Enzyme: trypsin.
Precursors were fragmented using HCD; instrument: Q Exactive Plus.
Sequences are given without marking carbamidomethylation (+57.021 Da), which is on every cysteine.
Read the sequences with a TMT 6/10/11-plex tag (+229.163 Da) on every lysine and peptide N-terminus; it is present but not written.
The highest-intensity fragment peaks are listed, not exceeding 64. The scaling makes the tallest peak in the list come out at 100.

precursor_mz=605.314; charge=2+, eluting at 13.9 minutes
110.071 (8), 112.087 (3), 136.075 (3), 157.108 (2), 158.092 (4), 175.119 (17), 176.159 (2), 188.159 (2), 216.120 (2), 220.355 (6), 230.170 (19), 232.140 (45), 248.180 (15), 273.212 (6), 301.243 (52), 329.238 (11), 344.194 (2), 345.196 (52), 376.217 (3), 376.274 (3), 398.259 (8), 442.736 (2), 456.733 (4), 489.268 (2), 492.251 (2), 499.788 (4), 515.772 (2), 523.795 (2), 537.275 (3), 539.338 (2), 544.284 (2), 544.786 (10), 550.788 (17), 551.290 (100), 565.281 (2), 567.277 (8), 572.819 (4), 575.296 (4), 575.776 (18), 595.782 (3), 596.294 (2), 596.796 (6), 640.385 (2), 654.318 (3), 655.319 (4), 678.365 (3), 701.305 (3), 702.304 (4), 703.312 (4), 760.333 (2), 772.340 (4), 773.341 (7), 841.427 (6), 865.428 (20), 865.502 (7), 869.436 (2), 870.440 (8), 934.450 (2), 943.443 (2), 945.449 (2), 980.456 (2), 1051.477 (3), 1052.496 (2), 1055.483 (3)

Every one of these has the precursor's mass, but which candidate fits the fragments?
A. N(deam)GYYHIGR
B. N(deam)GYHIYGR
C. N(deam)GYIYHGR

C fits best.

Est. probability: 0.99
Labelled peaks: 175.119 y1; 232.140 y2; 865.428 y7; 345.196 b1; 565.281 b3; 678.365 b4; 841.427 b5; 157.108 y1-H2O; 158.092 y1-NH3; 596.796 precursor-NH3 2+; 110.071 Imm-H; 112.087 Imm-R-NH3; 136.075 Imm-Y; 230.170 intact tag